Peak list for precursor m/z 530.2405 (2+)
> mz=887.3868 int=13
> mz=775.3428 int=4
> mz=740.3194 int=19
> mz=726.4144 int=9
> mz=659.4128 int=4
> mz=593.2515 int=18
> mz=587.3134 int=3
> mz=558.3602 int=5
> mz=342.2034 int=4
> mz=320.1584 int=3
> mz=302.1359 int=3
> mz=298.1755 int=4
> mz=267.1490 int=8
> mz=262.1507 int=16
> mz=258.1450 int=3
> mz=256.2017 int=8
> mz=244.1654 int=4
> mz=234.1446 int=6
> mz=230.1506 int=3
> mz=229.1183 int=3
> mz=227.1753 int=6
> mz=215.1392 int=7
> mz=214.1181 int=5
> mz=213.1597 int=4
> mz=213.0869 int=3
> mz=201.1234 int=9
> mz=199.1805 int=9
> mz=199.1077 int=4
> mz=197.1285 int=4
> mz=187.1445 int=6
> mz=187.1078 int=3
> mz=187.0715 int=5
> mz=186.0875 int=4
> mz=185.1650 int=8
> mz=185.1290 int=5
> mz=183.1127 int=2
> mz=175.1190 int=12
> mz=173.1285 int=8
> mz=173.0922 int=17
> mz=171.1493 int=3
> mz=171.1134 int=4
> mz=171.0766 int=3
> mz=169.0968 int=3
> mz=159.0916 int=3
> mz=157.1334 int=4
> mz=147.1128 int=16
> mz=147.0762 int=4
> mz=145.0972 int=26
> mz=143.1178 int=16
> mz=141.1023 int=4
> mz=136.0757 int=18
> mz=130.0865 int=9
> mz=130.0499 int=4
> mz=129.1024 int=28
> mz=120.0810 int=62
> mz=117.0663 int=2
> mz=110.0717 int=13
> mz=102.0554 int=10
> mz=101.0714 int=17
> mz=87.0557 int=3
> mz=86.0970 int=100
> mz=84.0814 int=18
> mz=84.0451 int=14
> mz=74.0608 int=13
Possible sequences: {"TAFFSEDSR": "99%"}
Modifications: none | Formula: C46H66N12O17 | Calculated monoisotopic mass: 1058.4669 Da | Precursor mass error: -0.4 ppm | Share of listed intensity explained: 34% | Cleavages seen: 5 of 8 | Organism: Mus musculus | Precursor neutral mass: 1058.466 Da | Order not fixed by the main ion series: T1-A2, S5-D7
Peak assignments:
m/z 74.06: a1
m/z 84.05: imm. E-H2O
m/z 102.06: imm. E
m/z 120.08: imm. F
m/z 145.10: a2
m/z 173.09: b2
m/z 175.12: y1
m/z 262.15: y2
m/z 320.16: b3
m/z 593.25: y5
m/z 740.32: y6
m/z 887.39: y7

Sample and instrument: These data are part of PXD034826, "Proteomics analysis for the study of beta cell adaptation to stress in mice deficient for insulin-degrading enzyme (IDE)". Biological source: Mus musculus. The sample: strain: NOD; material: pancreatic islets. The proteins had been digested by trypsin. Acquired on timsTOF. Fragment m/z values are singly charged equivalents where a charge could be assigned, and as recorded otherwise.